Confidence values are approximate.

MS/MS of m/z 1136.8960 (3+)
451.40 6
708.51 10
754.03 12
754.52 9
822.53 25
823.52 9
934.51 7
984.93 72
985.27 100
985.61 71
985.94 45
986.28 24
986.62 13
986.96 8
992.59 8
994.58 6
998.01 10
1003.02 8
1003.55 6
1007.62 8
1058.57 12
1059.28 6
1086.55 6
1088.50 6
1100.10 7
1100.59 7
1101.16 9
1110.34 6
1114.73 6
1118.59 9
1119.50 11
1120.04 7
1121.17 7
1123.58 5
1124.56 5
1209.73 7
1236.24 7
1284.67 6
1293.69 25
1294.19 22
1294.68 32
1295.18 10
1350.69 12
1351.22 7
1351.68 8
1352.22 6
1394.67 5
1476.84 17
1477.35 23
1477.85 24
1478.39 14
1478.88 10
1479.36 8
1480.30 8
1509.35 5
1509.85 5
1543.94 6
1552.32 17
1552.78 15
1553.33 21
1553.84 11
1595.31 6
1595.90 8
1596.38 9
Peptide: [iTRAQ8plex]-SGPFGQIFRPDN[Deamidated]FVFGQSGAGN[Deamidated]NWAK[iTRAQ8plex], 0.35; [iTRAQ8plex]-SGPFGQ[Deamidated]IFRPDNFVFGQSGAGN[Deamidated]NWAK[iTRAQ8plex], 0.20; [iTRAQ8plex]-SGPFGQIFRPDN[Deamidated]FVFGQSGAGNN[Deamidated]WAK[iTRAQ8plex], 0.05
Observed mass: 3407.666 Da
Labelled peaks, assuming the first: 822.53 y4, 1294.19 b22(2+), 754.03 b11(2+), 708.51 y3, 823.52 y4 13C, 1100.59 b17(2+), 1351.22 b23(2+), 934.51 b14(2+), 451.40 y1, 994.58 y6, 1394.67 y11, 1509.35 y25(2+)

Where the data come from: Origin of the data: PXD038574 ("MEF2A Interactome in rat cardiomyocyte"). The sample originates from Rattus norvegicus. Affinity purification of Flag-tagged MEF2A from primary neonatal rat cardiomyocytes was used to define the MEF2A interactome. Sample conditions: strain: Sprague Dawley; material: primary neonatal cardiomyocytes; treatment: anti-Flag immunoprecipitation; medium: DMEM/F12 with 10% fetal bovine serum; mixed conditions: 3 Flag-MEF2A transfected and 3 non-transfected control IPs. The digestion used trypsin. Instrument = Orbitrap Fusion; fragmentation = CID. MS2 resolution: low (0.5 m/z tolerance).